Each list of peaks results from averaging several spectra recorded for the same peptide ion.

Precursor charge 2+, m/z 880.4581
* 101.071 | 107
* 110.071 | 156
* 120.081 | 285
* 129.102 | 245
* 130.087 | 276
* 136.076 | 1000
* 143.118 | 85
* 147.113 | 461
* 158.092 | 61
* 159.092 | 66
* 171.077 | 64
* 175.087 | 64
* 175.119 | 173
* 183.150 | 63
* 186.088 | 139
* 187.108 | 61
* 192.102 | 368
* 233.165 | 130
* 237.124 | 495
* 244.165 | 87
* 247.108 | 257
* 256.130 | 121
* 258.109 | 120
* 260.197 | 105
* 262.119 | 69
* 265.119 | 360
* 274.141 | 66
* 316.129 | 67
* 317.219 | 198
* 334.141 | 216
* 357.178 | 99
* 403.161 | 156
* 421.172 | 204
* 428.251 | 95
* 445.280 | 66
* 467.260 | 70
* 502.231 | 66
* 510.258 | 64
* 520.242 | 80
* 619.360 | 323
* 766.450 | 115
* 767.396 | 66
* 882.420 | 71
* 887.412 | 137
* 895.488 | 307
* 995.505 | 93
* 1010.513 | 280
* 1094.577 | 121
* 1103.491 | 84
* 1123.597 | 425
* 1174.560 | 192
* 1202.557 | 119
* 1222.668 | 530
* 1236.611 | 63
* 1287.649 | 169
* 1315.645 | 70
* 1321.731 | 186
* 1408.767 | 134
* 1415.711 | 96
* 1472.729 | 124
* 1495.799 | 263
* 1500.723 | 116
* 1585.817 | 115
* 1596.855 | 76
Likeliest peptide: YTSSVVIDESVIQGIK with a sodium ion in place of a proton (+21.982 Da) (unlocalised)
Est. probability: 99%
Alternatives: -
Taxon: Escherichia coli
Matched peaks:
y1: 147.11
y2: 260.20
y3: 317.22
y4: 445.28
y8: 895.49
y9: 1010.51
y10: 1123.60
y11: 1222.67
y12: 1321.73
y13: 1408.77
y14: 1495.80
y15: 1596.86
b2: 265.12
b10: 1103.49
b11: 1202.56
b12: 1315.65
b14: 1500.72
y1-H2O: 129.10
y1-NH3: 130.09
y4-NH3: 428.25
b2-H2O: 247.11
b3-H2O: 334.14
b4-H2O: 421.17
b5-H2O: 520.24
a2: 237.12
a11: 1174.56
a12: 1287.65
a14: 1472.73
int. QG-CO: 158.09
int. QG: 186.09
int. SV: 187.11
int. SSV-H2O: 256.13
int. SSV: 274.14
Q immonium: 101.07
Y immonium: 136.08

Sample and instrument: Sample organism: Escherichia coli. Method used for fragmentation: HCD.